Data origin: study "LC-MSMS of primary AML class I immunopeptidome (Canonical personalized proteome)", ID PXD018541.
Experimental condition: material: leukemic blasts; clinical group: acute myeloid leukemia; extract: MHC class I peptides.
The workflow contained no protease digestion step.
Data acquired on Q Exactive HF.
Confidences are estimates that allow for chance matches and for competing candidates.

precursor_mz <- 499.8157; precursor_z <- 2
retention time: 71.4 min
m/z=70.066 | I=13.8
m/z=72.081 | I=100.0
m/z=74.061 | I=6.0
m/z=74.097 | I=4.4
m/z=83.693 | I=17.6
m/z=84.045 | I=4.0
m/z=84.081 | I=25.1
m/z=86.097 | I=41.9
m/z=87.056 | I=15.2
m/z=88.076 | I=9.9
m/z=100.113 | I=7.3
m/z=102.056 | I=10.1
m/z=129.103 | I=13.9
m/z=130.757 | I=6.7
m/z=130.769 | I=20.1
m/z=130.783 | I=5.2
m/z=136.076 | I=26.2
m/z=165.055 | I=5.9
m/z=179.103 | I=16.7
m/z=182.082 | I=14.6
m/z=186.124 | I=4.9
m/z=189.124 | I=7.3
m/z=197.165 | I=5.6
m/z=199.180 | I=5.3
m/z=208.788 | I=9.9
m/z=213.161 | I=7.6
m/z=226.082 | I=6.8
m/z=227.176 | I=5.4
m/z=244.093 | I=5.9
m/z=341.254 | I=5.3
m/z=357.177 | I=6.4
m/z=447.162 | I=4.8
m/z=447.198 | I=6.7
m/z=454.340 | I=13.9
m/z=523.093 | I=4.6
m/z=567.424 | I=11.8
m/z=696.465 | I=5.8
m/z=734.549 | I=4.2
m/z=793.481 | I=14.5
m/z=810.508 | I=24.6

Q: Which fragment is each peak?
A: y2 +VA 189.12, b3 +KVL 341.25, b4 +L 454.34, b5 +I 567.42, b6 +E 696.47, b7 +N 810.51, b7-NH3 793.48, int. LL-CO 199.18, int. VL 213.16, int. EN-H2O 226.08, int. LL 227.18, int. EN 244.09, int. IEN 357.18, imm(V) 72.08, imm(E-H2O) 84.05, imm(K-NH3) 84.08, imm(L/I) 86.10, imm(N) 87.06, imm(E) 102.06

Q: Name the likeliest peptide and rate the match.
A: KVLLIENVA
ID confidence: 0.99

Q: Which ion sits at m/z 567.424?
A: The signal at m/z 567.424 corresponds to b5, namely the first 5 residues (KVLLI), charge 1+.

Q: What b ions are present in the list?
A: b3, b4, b5, b6 and b7.

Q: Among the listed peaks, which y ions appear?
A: y2.